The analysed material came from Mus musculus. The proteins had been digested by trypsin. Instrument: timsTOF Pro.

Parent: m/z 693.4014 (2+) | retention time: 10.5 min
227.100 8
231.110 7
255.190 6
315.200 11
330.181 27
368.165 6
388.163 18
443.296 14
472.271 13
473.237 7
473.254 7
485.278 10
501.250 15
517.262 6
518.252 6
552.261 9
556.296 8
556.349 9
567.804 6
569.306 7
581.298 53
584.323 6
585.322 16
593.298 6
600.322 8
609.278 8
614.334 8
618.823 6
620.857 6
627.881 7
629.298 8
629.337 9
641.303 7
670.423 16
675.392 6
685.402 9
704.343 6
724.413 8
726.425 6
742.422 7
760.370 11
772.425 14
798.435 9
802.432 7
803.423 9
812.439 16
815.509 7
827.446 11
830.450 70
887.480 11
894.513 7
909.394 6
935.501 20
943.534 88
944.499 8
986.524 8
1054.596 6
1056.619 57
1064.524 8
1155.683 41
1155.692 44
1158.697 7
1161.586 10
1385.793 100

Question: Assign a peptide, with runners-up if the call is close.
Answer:
#1 MVVLLC(cam)NLKPAK, probability 99%

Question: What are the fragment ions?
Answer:
y3	315.200
b3	330.181
internal LC(cam)N	388.163
y4	443.296
y8^2+	472.271
b5	556.349
y11^2+	627.881
y6	670.423
y7	830.450
y8	943.534
y9	1056.619
y10	1155.692
p	1385.793

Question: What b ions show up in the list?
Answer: b3 and b5.